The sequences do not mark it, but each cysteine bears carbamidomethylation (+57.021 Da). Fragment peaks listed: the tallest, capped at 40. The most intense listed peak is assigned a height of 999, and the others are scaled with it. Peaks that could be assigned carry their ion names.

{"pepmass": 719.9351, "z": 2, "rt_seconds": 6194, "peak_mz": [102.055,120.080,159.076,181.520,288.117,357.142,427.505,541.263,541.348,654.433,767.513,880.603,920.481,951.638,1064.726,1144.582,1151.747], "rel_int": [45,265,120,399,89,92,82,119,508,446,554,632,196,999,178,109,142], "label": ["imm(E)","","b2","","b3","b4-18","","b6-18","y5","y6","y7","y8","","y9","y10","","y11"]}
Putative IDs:
* TGESLALLLPVGLR: 0.99
PTMs: none; Elemental formula: C65H115N17O19; Theoretical neutral mass: 1437.8555 Da; Mass error: +0.1 ppm; Explained intensity: 79%; Cleavages seen: 8 of 13; Neutral mass: 1437.856 Da; Stretches of unproven order: T1-G2, P10-R14

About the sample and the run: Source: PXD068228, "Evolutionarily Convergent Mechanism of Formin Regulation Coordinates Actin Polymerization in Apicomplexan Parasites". The sample was prepared from Toxoplasma gondii ME49. Conditions of this sample: strain: ME49; extract: in-gel tryptic digest. Protease: trypsin. The instrument used was Orbitrap Eclipse.